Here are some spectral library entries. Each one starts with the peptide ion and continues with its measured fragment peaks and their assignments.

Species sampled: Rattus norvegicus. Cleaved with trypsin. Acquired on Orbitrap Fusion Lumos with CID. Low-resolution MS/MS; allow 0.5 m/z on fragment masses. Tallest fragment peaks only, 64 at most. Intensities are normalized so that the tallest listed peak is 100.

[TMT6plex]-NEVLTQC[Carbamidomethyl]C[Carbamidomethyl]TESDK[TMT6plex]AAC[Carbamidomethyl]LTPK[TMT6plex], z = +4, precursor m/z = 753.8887
237.20	1	?
287.89	1	?
375.20	3	?
376.32	3	y1
446.11	2	?
466.33	1	?
472.32	3	?
473.33	56	y2
474.33	6	y2 13C
517.11	1	?
537.71	3	?
572.40	2	?
573.37	1	?
574.31	9	y3
575.28	2	y3 13C
669.44	2	y4-H2O
675.43	8	?
685.45	2	b4
686.45	1	b4 13C
687.40	2	?
693.00	1	?
699.19	13	?
700.35	1	?
705.00	1	?
716.75	3	?
722.11	2	?
722.82	16	?
723.86	3	?
726.73	2	?
732.43	2	?
733.23	2	?
739.75	1	?
745.35	3	?
769.85	2	?
775.42	2	?
776.18	14	b11^2
777.36	2	?
783.45	14	?
785.07	2	?
786.35	2	?
808.20	2	?
811.27	3	?
813.78	17	?
829.42	2	y5-H2O
830.50	2	?
832.72	11	?
838.24	4	?
841.47	16	y18-H2O^3
846.63	1	?
847.50	100	y5
848.25	7	?
849.31	2	?
880.97	1	?
914.51	3	b6
961.08	2	y13-H2O^2
989.52	1	?
1012.58	8	b13^2
1048.09	15	b14^2
1075.52	1	?
1083.55	20	b15^2
1084.16	4	?
1163.51	4	b16^2
1220.02	2	b17^2
1270.61	5	?
Confidence: secure, 99%

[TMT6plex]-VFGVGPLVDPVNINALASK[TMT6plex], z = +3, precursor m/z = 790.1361
376.28	27	y1
377.25	5	y1 13C
463.28	38	y2
464.36	6	y2 13C
499.87	9	b8^2
530.17	5	?
534.36	36	y3
535.29	8	y3 13C
576.42	5	?
600.30	4	?
620.17	6	?
628.55	12	y10^2
629.46	5	?
632.47	10	b4
647.43	16	y4
655.43	8	b11^2
675.68	5	?
686.01	12	y11^2
689.43	6	b5
697.46	4	?
699.81	7	?
708.04	5	?
714.52	5	?
715.67	14	?
718.47	5	y5
728.44	6	?
730.49	6	?
733.66	5	?
735.62	5	y12^2
754.86	8	?
758.88	6	?
762.27	6	?
769.12	63	b13^2
770.05	5	?
771.24	4	?
772.39	13	?
775.59	6	?
776.35	5	?
778.37	30	?
779.51	8	?
781.41	12	?
813.59	5	?
826.34	6	?
832.48	17	y6
833.52	7	y6 13C
837.20	12	?
851.27	4	?
861.71	100	b15^2
862.62	14	?
899.48	5	b7
900.46	5	?
909.44	5	?
918.23	56	b16^2
918.97	8	?
945.68	6	y7
953.80	73	b17^2
988.20	12	b18-H2O^2
997.33	41	b18^2
998.61	26	b8
999.67	8	b8 13C
1113.70	17	b9
1114.69	7	b9 13C
1255.73	4	y10
1309.79	8	b11
Confidence: secure, 99%

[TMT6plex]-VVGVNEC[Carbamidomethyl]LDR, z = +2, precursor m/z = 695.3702
230.16	46	?
301.24	23	a1
329.20	48	b1
343.25	8	?
393.28	16	?
400.42	11	a2
401.26	13	?
428.28	24	b2
485.36	19	b3
507.31	15	?
514.26	23	?
515.31	25	?
532.33	21	?
536.32	25	?
546.40	11	?
556.33	8	a4
563.18	36	y4
564.28	28	?
565.22	8	?
580.19	9	?
582.26	35	?
584.41	35	b4
606.22	7	?
611.26	50	?
612.21	37	?
613.08	8	?
638.20	8	?
641.16	8	?
649.07	8	?
649.92	26	?
659.43	9	?
660.46	7	?
662.39	7	?
663.49	32	?
668.31	10	?
673.37	8	?
674.25	26	y5-H2O
675.43	9	y5-H2O 13C
677.26	62	?
678.34	59	?
679.50	7	?
683.25	13	?
686.56	84	parent-H2O^2
687.89	8	?
778.38	40	?
779.39	54	?
806.33	14	y6
827.42	44	b6
896.46	9	?
905.68	11	?
906.64	8	?
962.42	66	y8
987.57	18	b7
1061.52	100	y9
1062.39	9	y9 13C
1100.67	12	b8
1160.60	17	?
1215.63	94	b9
1216.59	6	b9 13C
1231.64	11	?
1232.62	28	?
1233.67	39	?
1234.59	22	?
1235.57	25	?
Confidence: secure, 99%

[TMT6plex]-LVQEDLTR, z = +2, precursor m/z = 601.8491
175.14	5	y1
230.17	9	?
315.19	5	a1
343.24	12	b1
345.19	3	?
354.31	3	?
371.29	4	y3-H2O
376.14	9	?
389.24	58	y3
419.36	4	?
442.32	12	b2
447.27	6	?
464.31	20	?
487.38	3	?
504.29	17	y4
505.71	3	?
511.48	6	?
514.79	5	?
518.49	20	?
519.24	30	?
520.10	4	?
527.43	3	?
528.71	6	?
557.87	4	?
565.19	3	?
570.35	26	b3
571.43	3	b3 13C
579.60	11	?
580.75	13	?
583.19	6	?
584.00	24	?
585.01	5	?
586.00	10	?
586.99	5	?
587.99	5	?
589.92	9	?
592.93	74	parent-H2O^2
595.73	9	?
619.46	7	?
634.86	5	?
643.77	5	?
657.70	3	?
679.36	7	?
699.43	16	b4
714.81	6	?
742.47	4	?
761.38	10	y6
807.43	3	?
808.44	3	?
814.47	100	b5
815.39	6	b5 13C
823.84	7	?
824.97	4	?
860.41	20	y7
877.43	8	?
927.47	13	b6
973.56	10	?
984.56	3	?
1028.57	17	b7
1044.57	20	?
1045.60	9	?
1046.58	18	?
1047.53	6	?
1048.68	4	?
Confidence: secure, 99%

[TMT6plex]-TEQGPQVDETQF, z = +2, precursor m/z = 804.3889
230.22	3	?
276.11	5	y2-H2O
277.18	3	?
294.21	7	y2
328.10	5	?
331.20	4	b1
346.19	4	?
378.29	3	?
395.15	7	y3
435.69	3	?
456.18	8	?
460.20	11	b2
474.13	17	?
476.30	4	?
485.28	10	?
524.19	4	y4
542.75	7	?
573.26	5	?
588.39	25	b3
598.28	4	?
604.73	4	?
607.35	32	?
621.36	5	y5-H2O
639.28	34	y5
640.23	4	y5 13C
645.31	12	b4
648.87	34	?
657.84	50	?
673.42	6	?
689.40	4	?
691.34	3	?
703.61	4	?
704.45	3	?
712.87	42	?
713.53	5	?
715.34	9	?
721.88	43	?
738.33	11	y6
749.37	4	?
750.58	4	?
755.79	3	?
758.51	10	?
768.50	4	?
773.61	4	?
782.99	13	?
786.41	19	?
787.04	9	?
787.85	4	?
793.39	3	?
795.45	58	parent-H2O^2
837.46	3	?
855.48	7	?
870.45	20	b6
883.27	3	?
963.42	8	y8
969.53	100	b7
970.50	4	b7 13C
983.52	5	?
1020.41	15	y9
1084.57	22	b8
1148.51	7	y10
1213.62	44	b9
1277.63	4	y11
1314.70	35	b10
Confidence: secure, 99%